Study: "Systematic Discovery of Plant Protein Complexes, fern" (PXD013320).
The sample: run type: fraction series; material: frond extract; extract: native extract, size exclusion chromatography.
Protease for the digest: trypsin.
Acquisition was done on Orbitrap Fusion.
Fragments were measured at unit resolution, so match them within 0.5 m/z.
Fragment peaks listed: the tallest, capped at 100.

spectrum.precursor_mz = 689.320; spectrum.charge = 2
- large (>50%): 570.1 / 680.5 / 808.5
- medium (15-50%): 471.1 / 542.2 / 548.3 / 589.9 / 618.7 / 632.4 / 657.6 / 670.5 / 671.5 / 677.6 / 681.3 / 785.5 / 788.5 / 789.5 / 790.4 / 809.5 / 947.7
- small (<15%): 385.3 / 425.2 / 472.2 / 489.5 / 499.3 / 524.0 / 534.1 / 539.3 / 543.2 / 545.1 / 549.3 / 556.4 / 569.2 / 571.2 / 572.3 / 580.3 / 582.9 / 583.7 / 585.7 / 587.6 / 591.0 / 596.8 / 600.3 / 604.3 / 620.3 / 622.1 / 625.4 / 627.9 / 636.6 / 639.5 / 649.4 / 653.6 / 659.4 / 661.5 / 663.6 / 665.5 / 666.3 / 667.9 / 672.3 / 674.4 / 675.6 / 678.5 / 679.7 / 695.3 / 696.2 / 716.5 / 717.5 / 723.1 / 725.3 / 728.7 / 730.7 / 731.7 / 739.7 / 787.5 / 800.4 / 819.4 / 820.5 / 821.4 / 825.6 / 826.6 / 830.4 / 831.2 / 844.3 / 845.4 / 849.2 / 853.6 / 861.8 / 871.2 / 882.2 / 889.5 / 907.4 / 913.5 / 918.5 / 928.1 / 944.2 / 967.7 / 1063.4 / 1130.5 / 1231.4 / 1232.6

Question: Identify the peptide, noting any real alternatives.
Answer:
1. [Gln->pyro-Glu]-QEDDVLFYHTK - 99%

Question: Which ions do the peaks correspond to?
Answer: {"385.3": "y3", "548.3": "y4", "695.3": "y5", "808.5": "y6", "907.4": "y7", "471.1": "b4", "570.1": "b5", "830.4": "b7", "1130.5": "b9", "1231.4": "b10", "790.4": "y6-H2O", "889.5": "y7-H2O", "542.2": "a5", "680.5": "parent-H2O²⁺", "472.2": "b4 iso1", "549.3": "y4 iso1", "571.2": "b5 iso1", "809.5": "y6 iso1", "831.2": "b7 iso1", "1232.6": "b10 iso1"}

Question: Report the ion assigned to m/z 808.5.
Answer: The peak at m/z 808.5 belongs to y6, i.e. the last 6 residues (LFYHTK), charge 1+.

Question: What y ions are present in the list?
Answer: y3, y4, y5, y6 and y7.

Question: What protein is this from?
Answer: Protein disulfide-isomerase (KP509_28G020200, A0A8T2RBT0), residues 240 to 250.

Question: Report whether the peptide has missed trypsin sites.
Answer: Zero missed sites.